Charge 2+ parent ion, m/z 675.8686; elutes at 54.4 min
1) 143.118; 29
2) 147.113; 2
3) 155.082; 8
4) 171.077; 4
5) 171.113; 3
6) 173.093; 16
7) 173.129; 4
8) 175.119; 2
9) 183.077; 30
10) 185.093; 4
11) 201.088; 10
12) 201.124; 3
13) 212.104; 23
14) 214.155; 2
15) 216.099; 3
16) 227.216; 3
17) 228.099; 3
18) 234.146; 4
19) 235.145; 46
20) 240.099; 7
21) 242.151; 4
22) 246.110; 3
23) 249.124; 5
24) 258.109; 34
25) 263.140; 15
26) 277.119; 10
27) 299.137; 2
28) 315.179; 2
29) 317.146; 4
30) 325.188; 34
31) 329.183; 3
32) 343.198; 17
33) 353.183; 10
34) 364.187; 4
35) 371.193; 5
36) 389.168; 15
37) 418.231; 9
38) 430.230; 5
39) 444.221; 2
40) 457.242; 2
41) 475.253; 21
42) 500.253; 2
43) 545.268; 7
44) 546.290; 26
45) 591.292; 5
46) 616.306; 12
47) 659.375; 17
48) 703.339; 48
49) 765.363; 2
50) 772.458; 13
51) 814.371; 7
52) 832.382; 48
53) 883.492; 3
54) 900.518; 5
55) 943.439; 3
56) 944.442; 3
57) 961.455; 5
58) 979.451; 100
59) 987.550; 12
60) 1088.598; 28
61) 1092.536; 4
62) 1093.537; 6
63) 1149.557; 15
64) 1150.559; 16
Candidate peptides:
  YVTSQLIAGPSSK: 99%
Mods: none
Theoretical neutral mass: 1349.7191 Da
Error: +2.6 ppm
Explained intensity: 28%
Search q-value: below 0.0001
From protein: Si:dkey-172k15.19 (si:dkey-172k15.19, A0A1L1QZV6)
Location: 203-215
Measured neutral mass: 1349.723 Da
Stretches of unproven order: Y1-V2, P10-S11
Fragment annotation:
a(2): 235.145
y(11): 1088.598
y(6): 546.290
y(5): 475.253
y(7): 659.375
b(2): 263.140
y(8): 772.458
y(10): 987.550
y(4): 418.231
TSQL internal: 430.230
y(9): 900.518
TSQ internal: 317.146
IAG internal: 242.151
b(3): 364.187
y(2): 234.146
y(9)-17: 883.492
SQL internal: 329.183
TSQ-18 internal: 299.137
y(1): 147.113
y(5)-18: 457.242
Probably mixed in: EAGIFESARPSGE, 2+, precursor 675.32. Ions: b(2) 201.088, b(3) 258.109, b(4) 371.193, y(4) 389.168, y(5) 545.268, y(6) 616.306, y(7) 703.339, y(8) 832.382, y(9) 979.451, y(10) 1092.536, y(11) 1149.557

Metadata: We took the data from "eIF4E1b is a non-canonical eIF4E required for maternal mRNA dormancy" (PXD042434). The biological material was derived from Danio rerio. The digest was prepared with trypsin. Fragmentation | HCD.